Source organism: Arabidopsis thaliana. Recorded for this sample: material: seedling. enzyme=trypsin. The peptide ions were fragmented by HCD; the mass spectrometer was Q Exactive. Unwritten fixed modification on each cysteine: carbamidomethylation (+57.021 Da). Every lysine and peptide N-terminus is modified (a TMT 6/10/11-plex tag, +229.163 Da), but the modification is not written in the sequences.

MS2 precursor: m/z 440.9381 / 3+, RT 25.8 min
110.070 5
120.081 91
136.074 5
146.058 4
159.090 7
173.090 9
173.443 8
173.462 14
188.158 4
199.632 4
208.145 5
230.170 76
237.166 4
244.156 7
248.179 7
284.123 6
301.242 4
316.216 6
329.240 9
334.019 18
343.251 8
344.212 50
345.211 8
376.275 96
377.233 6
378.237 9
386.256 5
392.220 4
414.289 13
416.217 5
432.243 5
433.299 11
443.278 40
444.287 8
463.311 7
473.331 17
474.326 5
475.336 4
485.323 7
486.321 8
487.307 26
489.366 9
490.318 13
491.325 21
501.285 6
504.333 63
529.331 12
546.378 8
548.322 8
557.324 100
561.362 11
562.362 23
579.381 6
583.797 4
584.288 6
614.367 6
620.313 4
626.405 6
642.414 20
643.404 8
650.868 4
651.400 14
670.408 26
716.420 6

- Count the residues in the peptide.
  Residue count: 7.

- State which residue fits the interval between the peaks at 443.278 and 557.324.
  The gap amounts to 114.046; the matching residue is asparagine (N) at residue mass 114.043.

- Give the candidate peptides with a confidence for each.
  NVNLFQK
Match confidence: very strong

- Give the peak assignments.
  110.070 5 ?
120.081 91 immonium F
136.074 5 ?
146.058 4 ?
159.090 7 ?
173.090 9 ?
173.443 8 ?
173.462 14 ?
188.158 4 ?
199.632 4 ?
208.145 5 ?
230.170 76 cleaved tag
237.166 4 ?
244.156 7 y2-NH3++
248.179 7 ?
284.123 6 ?
301.242 4 ?
316.216 6 a1
329.240 9 ?
334.019 18 ?
343.251 8 ?
344.212 50 b1
345.211 8 ?
376.275 96 y1
377.233 6 ?
378.237 9 ?
386.256 5 ?
392.220 4 ?
414.289 13 ?
416.217 5 ?
432.243 5 ?
433.299 11 ?
443.278 40 b2
444.287 8 ?
463.311 7 ?
473.331 17 ?
474.326 5 ?
475.336 4 ?
485.323 7 ?
486.321 8 y2-H2O
487.307 26 y2-NH3
489.366 9 ?
490.318 13 ?
491.325 21 ?
501.285 6 ?
504.333 63 y2
529.331 12 a3
546.378 8 ?
548.322 8 ?
557.324 100 b3
561.362 11 ?
562.362 23 ?
579.381 6 ?
583.797 4 ?
584.288 6 ?
614.367 6 ?
620.313 4 ?
626.405 6 ?
642.414 20 a4
643.404 8 ?
650.868 4 ?
651.400 14 y3
670.408 26 b4
716.420 6 ?

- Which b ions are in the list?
  b1, b2, b3 and b4.

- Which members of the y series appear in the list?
  y1, y2 and y3.

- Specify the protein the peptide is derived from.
  Protease Do-like 5, chloroplastic (DEGP5, Q9SEL7), residues 91 to 97 (shared; other genes: 4).